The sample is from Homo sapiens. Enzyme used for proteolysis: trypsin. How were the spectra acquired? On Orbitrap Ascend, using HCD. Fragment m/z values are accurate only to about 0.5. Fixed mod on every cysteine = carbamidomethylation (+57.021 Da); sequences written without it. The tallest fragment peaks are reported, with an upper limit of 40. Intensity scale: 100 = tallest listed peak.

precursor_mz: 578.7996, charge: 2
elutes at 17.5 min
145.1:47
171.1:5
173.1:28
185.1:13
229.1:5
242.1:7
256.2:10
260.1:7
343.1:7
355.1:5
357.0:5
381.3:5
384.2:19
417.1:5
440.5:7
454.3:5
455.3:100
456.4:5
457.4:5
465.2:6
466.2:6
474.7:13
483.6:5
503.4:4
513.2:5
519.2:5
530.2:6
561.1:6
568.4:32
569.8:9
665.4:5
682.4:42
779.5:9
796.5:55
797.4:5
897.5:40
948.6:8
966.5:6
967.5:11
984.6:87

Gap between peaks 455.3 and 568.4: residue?
Measured gap 113.1 versus residue mass 113.1: a match to leucine or isoleucine (L/I).

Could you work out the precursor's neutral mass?
The calculation (m/z − 1.00728) × 2 returns 1155.585 Da.

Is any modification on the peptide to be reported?
Reportable modification: yes; a heavy SILAC label on R11.

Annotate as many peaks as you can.
455.3 -> y4, 984.6 -> y9, 796.5 -> y7, 145.1 -> a2, 682.4 -> y6, 897.5 -> y8, 568.4 -> y5, 173.1 -> b2, 384.2 -> y3, 185.1 -> y1, 967.5 -> y9-NH3, 256.2 -> y2, 569.8 -> precursor-H2O 2+, 779.5 -> y7-NH3, 260.1 -> b3, 242.1 -> b3-H2O, 343.1 -> b4-H2O, 966.5 -> y9-H2O, 665.4 -> y6-NH3, 797.4 -> y7 iso1, 456.4 -> y4 iso1

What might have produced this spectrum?
TASTNNIAQAR(+10), secure

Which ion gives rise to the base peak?
m/z 455.3 represents y4, namely the last 4 residues (AQAR), charge 1+.

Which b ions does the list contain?
b2 and b3.